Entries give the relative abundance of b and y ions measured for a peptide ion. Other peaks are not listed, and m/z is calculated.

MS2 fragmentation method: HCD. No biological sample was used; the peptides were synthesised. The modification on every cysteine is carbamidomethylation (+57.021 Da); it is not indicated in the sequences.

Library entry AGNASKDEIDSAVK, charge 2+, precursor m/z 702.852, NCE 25
m/z: 404.25 Int.: 100 (y4)
m/z: 1001.45 Int.: 72 (b10)
m/z: 876.43 Int.: 71 (y8)
m/z: 1091.56 Int.: 69 (y10)
m/z: 147.11 Int.: 62 (y1)
m/z: 638.82 Int.: 43 (y12 2+)
m/z: 1004.53 Int.: 42 (y9)
m/z: 1258.59 Int.: 42 (b13)
m/z: 314.15 Int.: 40 (b4)
m/z: 1159.52 Int.: 38 (b12)
m/z: 246.18 Int.: 36 (y2)
m/z: 243.11 Int.: 34 (b3)
m/z: 581.80 Int.: 32 (y11 2+)
m/z: 667.33 Int.: 28 (y13 2+)
m/z: 761.40 Int.: 23 (y7)
m/z: 519.28 Int.: 22 (y5)
m/z: 544.75 Int.: 22 (b11 2+)
m/z: 401.18 Int.: 19 (b5)
m/z: 580.26 Int.: 18 (b12 2+)
m/z: 644.30 Int.: 18 (b7)
m/z: 632.36 Int.: 17 (y6)
m/z: 886.43 Int.: 17 (b9)
m/z: 529.27 Int.: 15 (b6)
m/z: 773.34 Int.: 15 (b8)
m/z: 629.80 Int.: 12 (b13 2+)
m/z: 317.22 Int.: 11 (y3)
m/z: 546.28 Int.: 11 (y10 2+)
m/z: 1162.59 Int.: 11 (y11)
m/z: 1088.49 Int.: 8 (b11)
m/z: 501.23 Int.: 7 (b10 2+)
m/z: 1276.64 Int.: 5 (y12)
m/z: 129.07 Int.: 2 (b2)

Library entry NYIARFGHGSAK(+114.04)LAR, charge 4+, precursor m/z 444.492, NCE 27
m/z: 499.95 Int.: 100 (y13 3+)
m/z: 554.31 Int.: 55 (y14 3+)
m/z: 359.24 Int.: 44 (y3)
m/z: 462.26 Int.: 38 (y12 3+)
m/z: 246.16 Int.: 29 (y2)
m/z: 175.12 Int.: 11 (y1)
m/z: 692.88 Int.: 11 (y12 2+)
m/z: 278.11 Int.: 9 (b2)
m/z: 816.47 Int.: 8 (y7)
m/z: 411.72 Int.: 7 (b7 2+)
m/z: 438.58 Int.: 7 (y11 3+)
m/z: 759.45 Int.: 7 (y6)
m/z: 672.42 Int.: 6 (y5)
m/z: 587.79 Int.: 5 (b11 2+)
m/z: 601.38 Int.: 5 (y4)
m/z: 391.20 Int.: 4 (b3)
m/z: 408.74 Int.: 4 (y7 2+)
m/z: 477.27 Int.: 4 (y8 2+)
m/z: 380.23 Int.: 3 (y6 2+)
m/z: 480.25 Int.: 3 (b8 2+)
m/z: 180.12 Int.: 2 (y3 2+)
m/z: 301.19 Int.: 2 (y4 2+)
m/z: 336.71 Int.: 2 (y5 2+)
m/z: 505.78 Int.: 2 (y9 2+)
m/z: 510.60 Int.: 2 (b13 3+)
m/z: 618.34 Int.: 2 (b5)
m/z: 383.21 Int.: 1 (b6 2+)
m/z: 657.36 Int.: 1 (y11 2+)
m/z: 749.42 Int.: 1 (y13 2+)

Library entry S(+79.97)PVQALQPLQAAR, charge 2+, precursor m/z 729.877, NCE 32
m/z: 1095.63 Int.: 100 (y10)
m/z: 655.39 Int.: 73 (y6)
m/z: 967.57 Int.: 54 (y9)
m/z: 783.45 Int.: 38 (y7)
m/z: 896.53 Int.: 36 (y8)
m/z: 364.13 Int.: 23 (b3)
m/z: 175.12 Int.: 6 (y1)
m/z: 317.19 Int.: 6 (y3)
m/z: 492.19 Int.: 6 (b4)
m/z: 563.22 Int.: 6 (b5)
m/z: 1194.70 Int.: 6 (y11)
m/z: 445.25 Int.: 4 (y4)
m/z: 246.16 Int.: 3 (y2)
m/z: 265.06 Int.: 3 (b2)
m/z: 548.32 Int.: 3 (y10 2+)
m/z: 558.34 Int.: 2 (y5)
m/z: 646.38 Int.: 2 (y12 2+)
m/z: 328.20 Int.: 1 (y6 2+)

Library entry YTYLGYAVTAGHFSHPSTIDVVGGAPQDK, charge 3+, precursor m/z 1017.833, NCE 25
m/z: 1256.12 Int.: 100 (y25 2+)
m/z: 1061.02 Int.: 78 (y21 2+)
m/z: 1146.07 Int.: 72 (y23 2+)
m/z: 1227.61 Int.: 52 (y24 2+)
m/z: 428.18 Int.: 50 (b3)
m/z: 974.98 Int.: 50 (y19 2+)
m/z: 1110.56 Int.: 48 (y22 2+)
m/z: 487.25 Int.: 41 (y4)
m/z: 1010.50 Int.: 41 (y20 2+)
m/z: 672.33 Int.: 37 (y7)
m/z: 265.12 Int.: 30 (b2)
m/z: 1383.71 Int.: 30 (y14)
m/z: 541.27 Int.: 26 (b4)
m/z: 692.36 Int.: 24 (y14 2+)
m/z: 1247.61 Int.: 24 (b24 2+)
m/z: 1312.66 Int.: 24 (y26 2+)
m/z: 834.89 Int.: 22 (b15 2+)
m/z: 870.47 Int.: 22 (y9)
m/z: 931.46 Int.: 22 (b8)
m/z: 877.94 Int.: 20 (y17 2+)
m/z: 946.47 Int.: 20 (y18 2+)
m/z: 985.49 Int.: 17 (y10)
m/z: 262.14 Int.: 15 (y2)
m/z: 1394.19 Int.: 15 (y27 2+)
m/z: 598.29 Int.: 13 (b5)
m/z: 615.31 Int.: 13 (y6)
m/z: 761.35 Int.: 13 (b6)
m/z: 832.39 Int.: 13 (b7)
m/z: 1091.52 Int.: 13 (b20 2+)
m/z: 147.11 Int.: 9 (y1)
m/z: 558.29 Int.: 9 (y5)
m/z: 760.89 Int.: 9 (y15 2+)
m/z: 771.40 Int.: 9 (y8)
m/z: 1032.50 Int.: 9 (b9)
m/z: 1283.12 Int.: 9 (b25 2+)
m/z: 1395.68 Int.: 9 (b27 2+)